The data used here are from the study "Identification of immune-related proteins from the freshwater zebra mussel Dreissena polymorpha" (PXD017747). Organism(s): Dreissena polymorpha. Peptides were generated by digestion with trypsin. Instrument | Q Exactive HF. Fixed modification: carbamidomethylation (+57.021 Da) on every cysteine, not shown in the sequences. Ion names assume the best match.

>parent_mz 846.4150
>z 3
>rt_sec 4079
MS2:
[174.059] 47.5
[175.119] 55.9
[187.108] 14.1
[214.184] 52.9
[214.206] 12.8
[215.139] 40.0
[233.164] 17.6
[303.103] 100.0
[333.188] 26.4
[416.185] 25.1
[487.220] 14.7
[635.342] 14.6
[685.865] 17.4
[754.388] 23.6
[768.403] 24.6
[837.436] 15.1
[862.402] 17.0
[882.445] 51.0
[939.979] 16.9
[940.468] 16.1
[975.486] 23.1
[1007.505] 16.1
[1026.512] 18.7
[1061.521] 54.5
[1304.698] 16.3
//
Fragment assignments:
  175.12 y1 +R
  333.19 y3 +AS
  635.34 y11^2+
  685.87 y12^2+ +T
  754.39 y13^2+ +H
  882.45 y15^2+ +QQ
  939.98 y16^2+ +D
  975.49 y17^2+ +A
  1061.52 y19^2+ +AT
  174.06 b1 +[+42.0106]-M
  303.10 b2 +E
  416.19 b3 +I
  487.22 b4 +A
  215.14 internal-LT
Proposed peptide: [+42.0106]-MEIATADQQHTPAWLTRPDASR [confident]
Mods: acetylation on the N-terminus
Elemental formula: C108H169N33O36S
Monoisotopic mass: 2536.2129 Da
Intensity explained: 70%
Backbone bonds with an ion: 12 of 21
From protein: GATA-type domain-containing protein (DPMN_035770, A0A9D4RKV8)
Taxon: Dreissena polymorpha
Neutral mass: 2536.223 Da
Order not fixed by the main ion series: P12-D19, A20-S21